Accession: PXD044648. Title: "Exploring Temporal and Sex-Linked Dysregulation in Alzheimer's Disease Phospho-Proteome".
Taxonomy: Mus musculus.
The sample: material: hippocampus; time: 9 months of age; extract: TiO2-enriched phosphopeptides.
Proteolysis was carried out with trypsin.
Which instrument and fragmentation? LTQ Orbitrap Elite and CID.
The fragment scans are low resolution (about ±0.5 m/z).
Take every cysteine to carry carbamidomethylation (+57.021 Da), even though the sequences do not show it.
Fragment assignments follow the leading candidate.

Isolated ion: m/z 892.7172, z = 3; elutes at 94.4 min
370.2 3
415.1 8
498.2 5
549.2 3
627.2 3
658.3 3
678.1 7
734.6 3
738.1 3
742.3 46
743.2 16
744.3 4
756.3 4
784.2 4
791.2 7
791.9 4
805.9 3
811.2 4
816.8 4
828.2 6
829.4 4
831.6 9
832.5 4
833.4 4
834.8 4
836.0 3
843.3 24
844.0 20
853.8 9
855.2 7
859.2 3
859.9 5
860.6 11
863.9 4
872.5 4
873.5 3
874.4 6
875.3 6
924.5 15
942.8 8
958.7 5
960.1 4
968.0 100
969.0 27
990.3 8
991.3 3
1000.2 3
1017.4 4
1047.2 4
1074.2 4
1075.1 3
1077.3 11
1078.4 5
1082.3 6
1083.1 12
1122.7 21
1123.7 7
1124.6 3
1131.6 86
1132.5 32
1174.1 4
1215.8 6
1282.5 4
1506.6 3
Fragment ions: 498.2 y4, 627.2 y5, 756.3 y6, 843.3 y7, 990.3 y8, 1077.3 y9, 1506.6 y13, 924.5 y16++, 968.0 y17++, 1017.4 y18++, 1083.1 y19++, 1131.6 y20++, 415.1 b3, 742.3 b6, 658.3 y6-H3PO4, 738.1 y6-H2O, 1122.7 y20-H2O++, 743.2 b6 iso1, 991.3 y8 iso1, 1078.4 y9 iso1
Candidates, best first:
#1 DLWPMVSPEDTQSLSFSEES(ph)PSK: good, 90%
#2 DLWPMVSPEDTQSLSFSEESPS(ph)K: speculative, 10%
Positional isomers that this scan does not fully resolve.
Modified residues: phosphorylation on S20
Elemental formula: C113H171N26O45PS
Theoretical neutral mass: 2675.1350 Da
Bonds covered: 12 of 22
Protein match: Microtubule-associated protein 1A (Map1a, Q9QYR6)
Stretches of unproven order: D1-W3, P8-D10, T11-L14, S20-K23